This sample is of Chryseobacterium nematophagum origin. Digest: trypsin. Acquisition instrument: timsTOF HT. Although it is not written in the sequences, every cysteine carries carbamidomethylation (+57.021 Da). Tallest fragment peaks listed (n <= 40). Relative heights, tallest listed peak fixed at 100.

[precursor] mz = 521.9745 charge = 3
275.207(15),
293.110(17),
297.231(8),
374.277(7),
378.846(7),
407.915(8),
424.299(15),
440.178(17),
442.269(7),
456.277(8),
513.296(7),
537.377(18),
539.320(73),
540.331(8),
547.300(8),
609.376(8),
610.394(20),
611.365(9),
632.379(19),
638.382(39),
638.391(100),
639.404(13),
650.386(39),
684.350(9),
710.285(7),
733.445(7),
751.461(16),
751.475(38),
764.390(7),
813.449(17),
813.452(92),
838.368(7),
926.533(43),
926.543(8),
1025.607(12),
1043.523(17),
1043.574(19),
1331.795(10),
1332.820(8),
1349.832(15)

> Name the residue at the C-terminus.
Lysine [K].

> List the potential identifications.
1) DVKPVVLYEFVKK (very strong)

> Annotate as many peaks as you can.
275.21 -> y2+, 374.28 -> y3+, 407.92 -> y10+++, 513.30 -> y8++, 539.32 -> b5+, 610.39 -> a6+, 611.37 -> y10++, 632.38 -> y5-H2O+, 638.39 -> b6+, 650.39 -> y5+, 751.48 -> b7+, 813.45 -> y6+, 926.53 -> y7+, 1025.61 -> y8+, 1043.57 -> b9+, 1331.80 -> y11-H2O+, 1349.83 -> y11+